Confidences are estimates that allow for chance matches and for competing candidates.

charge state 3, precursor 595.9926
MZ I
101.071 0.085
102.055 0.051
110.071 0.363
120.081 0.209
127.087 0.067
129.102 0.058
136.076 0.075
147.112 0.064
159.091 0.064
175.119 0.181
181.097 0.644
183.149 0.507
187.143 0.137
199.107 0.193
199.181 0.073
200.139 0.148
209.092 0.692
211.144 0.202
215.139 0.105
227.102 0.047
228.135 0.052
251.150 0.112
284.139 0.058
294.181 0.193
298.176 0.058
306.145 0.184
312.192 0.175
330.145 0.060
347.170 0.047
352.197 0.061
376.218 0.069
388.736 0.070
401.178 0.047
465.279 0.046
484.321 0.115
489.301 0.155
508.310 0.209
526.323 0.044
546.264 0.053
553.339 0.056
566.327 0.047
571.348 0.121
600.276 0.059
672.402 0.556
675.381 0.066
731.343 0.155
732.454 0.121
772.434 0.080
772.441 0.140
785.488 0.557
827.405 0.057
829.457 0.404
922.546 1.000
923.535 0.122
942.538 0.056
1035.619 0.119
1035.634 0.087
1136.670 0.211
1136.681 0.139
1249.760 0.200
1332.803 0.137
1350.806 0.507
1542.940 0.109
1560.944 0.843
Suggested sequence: QFAAQANIIGPWIQTK (90%)
Calculated monoisotopic mass: 1784.9574 Da
Matched intensity: 15%
Bonds covered: 10 of 15
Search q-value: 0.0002
Order not fixed by the main ion series: Q1-A3, A4-Q5, A6-N7, Q14-T15
Assignments: 101.071 -> a1, 120.081 -> F immonium, 129.102 -> y1-H2O, 147.112 -> y1, 159.091 -> W immonium, 330.145 -> b3-NH3, 347.170 -> b3, 376.218 -> y3, 401.178 -> b4-NH3, 489.301 -> y4, 546.264 -> b5, 600.276 -> b6-NH3, 675.381 -> y5, 731.343 -> b7, 772.434 -> y6, 827.405 -> b8-NH3, 829.457 -> y7, 942.538 -> y8

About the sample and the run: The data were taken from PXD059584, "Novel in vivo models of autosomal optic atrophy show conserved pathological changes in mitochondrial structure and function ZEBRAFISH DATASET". Material from Danio rerio was analysed. Recorded for this sample: material: larval heads. The protease used was trypsin. The mass spectrometer was Q Exactive. Note that fragments of known charge are reported as if singly charged.